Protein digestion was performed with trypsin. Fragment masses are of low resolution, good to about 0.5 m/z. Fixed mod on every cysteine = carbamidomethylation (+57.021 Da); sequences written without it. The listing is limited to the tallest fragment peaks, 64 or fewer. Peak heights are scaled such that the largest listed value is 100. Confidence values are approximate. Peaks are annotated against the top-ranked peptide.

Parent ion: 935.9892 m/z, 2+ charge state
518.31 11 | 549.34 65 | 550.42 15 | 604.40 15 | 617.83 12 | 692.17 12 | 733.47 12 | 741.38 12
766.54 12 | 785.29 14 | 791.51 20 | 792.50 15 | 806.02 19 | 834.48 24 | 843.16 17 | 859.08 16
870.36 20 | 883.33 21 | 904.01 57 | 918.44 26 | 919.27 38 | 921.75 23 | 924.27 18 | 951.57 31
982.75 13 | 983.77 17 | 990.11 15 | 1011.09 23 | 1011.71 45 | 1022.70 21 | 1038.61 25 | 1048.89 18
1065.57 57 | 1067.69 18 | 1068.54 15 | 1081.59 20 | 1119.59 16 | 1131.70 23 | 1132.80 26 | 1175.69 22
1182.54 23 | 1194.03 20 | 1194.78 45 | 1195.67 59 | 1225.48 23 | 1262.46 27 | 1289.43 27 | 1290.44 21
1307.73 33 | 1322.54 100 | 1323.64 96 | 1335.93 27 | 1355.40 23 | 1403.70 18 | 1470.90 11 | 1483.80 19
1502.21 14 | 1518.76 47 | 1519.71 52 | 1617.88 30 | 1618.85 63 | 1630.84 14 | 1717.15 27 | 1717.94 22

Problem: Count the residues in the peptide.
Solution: Length: 16 residues.

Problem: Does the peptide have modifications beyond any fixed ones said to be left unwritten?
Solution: Modified: yes (a heavy SILAC label on K16).

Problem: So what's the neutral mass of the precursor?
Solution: 1869.964 Da, which is the difference m/z − 1.00728 multiplied by 2.

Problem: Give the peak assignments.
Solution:
549.34,y5
791.51,y7 +EL
951.57,y8 +C
1065.57,y9 +N
1194.78,y10 +E
1307.73,y11 +I
1470.90,y12 +Y
843.16,y14^2 +LT
1322.54,b11
1518.76,b13 +PV
1617.88,b14 +V
550.42,y5 iso1
1323.64,b11 iso1
1519.71,b13 iso1

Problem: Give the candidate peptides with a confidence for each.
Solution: DALTYIENCELPVVVK[+8.0142] 99%